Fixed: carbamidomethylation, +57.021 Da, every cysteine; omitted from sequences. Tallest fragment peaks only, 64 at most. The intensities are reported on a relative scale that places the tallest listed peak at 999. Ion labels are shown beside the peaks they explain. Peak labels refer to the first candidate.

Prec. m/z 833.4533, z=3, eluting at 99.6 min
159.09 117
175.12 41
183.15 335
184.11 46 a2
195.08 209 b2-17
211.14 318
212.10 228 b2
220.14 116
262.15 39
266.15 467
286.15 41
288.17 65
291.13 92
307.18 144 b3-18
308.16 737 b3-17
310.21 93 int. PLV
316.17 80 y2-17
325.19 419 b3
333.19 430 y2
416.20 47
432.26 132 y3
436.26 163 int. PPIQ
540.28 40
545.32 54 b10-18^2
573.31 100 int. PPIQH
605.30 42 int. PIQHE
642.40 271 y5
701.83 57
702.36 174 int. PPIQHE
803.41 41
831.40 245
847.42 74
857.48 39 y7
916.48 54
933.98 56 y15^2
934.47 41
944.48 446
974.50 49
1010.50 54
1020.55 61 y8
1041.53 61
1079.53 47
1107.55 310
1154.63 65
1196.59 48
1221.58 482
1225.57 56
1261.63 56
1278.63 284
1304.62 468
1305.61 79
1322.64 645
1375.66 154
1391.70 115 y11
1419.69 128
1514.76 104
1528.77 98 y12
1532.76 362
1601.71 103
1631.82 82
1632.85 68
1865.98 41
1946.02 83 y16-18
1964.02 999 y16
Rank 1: NPLPLPPIQHEELYNTPLVWK
Confidence in the match: 0.99
Formula: C119H180N28O31
Theoretical neutral mass: 2497.3369 Da
Error: +0.5 ppm
Explained intensity: 43%
Bonds covered: 11 of 20
Measured neutral mass: 2497.338 Da

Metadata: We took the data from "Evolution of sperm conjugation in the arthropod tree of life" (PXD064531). Recorded for this sample: organism: Cuerna striata; material: spermatostyles (pooled from several males); extract: SDS-PAGE gel slice, in-gel tryptic digest; fraction: gel slice 2. Proteins were subjected to digestion with trypsin. Spectra were acquired on Orbitrap Fusion Lumos.